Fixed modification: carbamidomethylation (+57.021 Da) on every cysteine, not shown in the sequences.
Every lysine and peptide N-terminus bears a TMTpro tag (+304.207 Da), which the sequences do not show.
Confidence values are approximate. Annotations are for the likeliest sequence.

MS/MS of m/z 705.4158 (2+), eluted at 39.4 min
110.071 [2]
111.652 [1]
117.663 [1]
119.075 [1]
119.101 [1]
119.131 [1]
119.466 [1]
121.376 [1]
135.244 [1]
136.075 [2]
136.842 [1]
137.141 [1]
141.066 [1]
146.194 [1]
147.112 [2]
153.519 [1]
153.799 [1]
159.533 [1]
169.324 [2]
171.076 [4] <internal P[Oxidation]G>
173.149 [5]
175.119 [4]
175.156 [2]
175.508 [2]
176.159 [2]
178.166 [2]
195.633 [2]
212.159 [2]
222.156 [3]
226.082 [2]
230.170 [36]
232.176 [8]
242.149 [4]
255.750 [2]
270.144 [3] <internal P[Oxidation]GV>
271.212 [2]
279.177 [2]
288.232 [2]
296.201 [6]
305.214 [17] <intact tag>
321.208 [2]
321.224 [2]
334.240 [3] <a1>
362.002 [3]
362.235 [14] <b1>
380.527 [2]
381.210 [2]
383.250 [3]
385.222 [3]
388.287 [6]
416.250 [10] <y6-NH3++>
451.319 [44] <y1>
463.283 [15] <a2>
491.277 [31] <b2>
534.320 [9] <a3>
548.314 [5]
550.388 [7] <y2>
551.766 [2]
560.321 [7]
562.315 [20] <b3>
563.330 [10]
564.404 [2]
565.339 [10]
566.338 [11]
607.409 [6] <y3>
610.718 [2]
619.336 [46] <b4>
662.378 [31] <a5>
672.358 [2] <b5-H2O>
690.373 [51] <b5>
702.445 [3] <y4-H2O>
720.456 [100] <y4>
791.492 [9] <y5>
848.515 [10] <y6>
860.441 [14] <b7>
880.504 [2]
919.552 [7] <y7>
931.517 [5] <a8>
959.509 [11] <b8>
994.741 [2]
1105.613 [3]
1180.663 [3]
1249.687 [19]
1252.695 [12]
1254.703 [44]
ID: GEAGAP[Oxidation]GVK
Estimated confidence: strong, 90%
PTMs: oxidation on P6 | Chemical formula: C49[13C]14H106N12[15N]4O19 | Theoretical neutral mass: 1408.8171 Da | Intensity explained: 63% | Protein's organism: Mus musculus | Observed mass: 1408.817 Da

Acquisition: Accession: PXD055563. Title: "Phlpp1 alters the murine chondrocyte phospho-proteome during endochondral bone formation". Species: Mus musculus. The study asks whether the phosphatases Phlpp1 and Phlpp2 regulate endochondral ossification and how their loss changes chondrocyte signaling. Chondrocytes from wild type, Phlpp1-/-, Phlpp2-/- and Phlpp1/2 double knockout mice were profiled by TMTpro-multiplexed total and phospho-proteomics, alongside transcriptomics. Conditions of this sample: material: chondrocytes; extract: total protein (unenriched); fraction: 01. Protease: trypsin. Spectra were acquired on Orbitrap Fusion Lumos.